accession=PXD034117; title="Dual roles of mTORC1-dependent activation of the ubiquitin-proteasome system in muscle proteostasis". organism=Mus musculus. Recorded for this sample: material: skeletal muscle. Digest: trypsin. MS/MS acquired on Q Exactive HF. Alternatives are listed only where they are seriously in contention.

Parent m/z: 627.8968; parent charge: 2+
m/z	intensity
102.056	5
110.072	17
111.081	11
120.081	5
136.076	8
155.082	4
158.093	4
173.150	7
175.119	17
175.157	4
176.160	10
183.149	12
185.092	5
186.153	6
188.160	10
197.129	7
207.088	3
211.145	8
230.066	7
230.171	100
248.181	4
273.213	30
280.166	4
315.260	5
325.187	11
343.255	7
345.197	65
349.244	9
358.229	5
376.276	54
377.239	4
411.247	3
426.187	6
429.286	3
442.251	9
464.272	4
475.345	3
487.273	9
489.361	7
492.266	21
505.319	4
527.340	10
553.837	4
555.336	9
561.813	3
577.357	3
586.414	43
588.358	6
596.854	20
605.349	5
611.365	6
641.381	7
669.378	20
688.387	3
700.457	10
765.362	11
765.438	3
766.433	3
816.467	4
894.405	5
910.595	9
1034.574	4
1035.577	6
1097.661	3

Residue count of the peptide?
Residues: 7.

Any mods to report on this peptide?
Yes, this peptide has a TMT 6/10/11-plex tag on the N-terminus and a TMT 6/10/11-plex tag on K7.

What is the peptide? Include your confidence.
(tmt)-DPLNPIK(tmt) (confidence 99%)

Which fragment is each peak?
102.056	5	?
110.072	17	?
111.081	11	?
120.081	5	?
136.076	8	?
155.082	4	?
158.093	4	?
173.150	7	?
175.119	17	?
175.157	4	?
176.160	10	?
183.149	12	?
185.092	5	?
186.153	6	?
188.160	10	?
197.129	7	?
207.088	3	?
211.145	8	?
230.066	7	?
230.171	100	whole tag
248.181	4	?
273.213	30	?
280.166	4	?
315.260	5	?
325.187	11	internal PLN
343.255	7	?
345.197	65	b1
349.244	9	?
358.229	5	?
376.276	54	y1
377.239	4	?
411.247	3	?
426.187	6	?
429.286	3	?
442.251	9	b2
464.272	4	?
475.345	3	?
487.273	9	?
489.361	7	y2
492.266	21	?
505.319	4	?
527.340	10	a3
553.837	4	?
555.336	9	b3
561.813	3	?
577.357	3	?
586.414	43	y3
588.358	6	?
596.854	20	?
605.349	5	?
611.365	6	?
641.381	7	a4
669.378	20	b4
688.387	3	?
700.457	10	y4
765.362	11	?
765.438	3	?
766.433	3	b5
816.467	4	?
894.405	5	?
910.595	9	y6
1034.574	4	?
1035.577	6	?
1097.661	3	?

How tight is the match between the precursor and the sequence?
Computed m/z 627.8947, giving +3.3 ppm error.

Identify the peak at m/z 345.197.
Assignment for m/z 345.197: b1, i.e. the first residue (D), charge 1+.

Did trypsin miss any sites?
None were missed.

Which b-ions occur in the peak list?
b1, b2, b3, b4 and b5.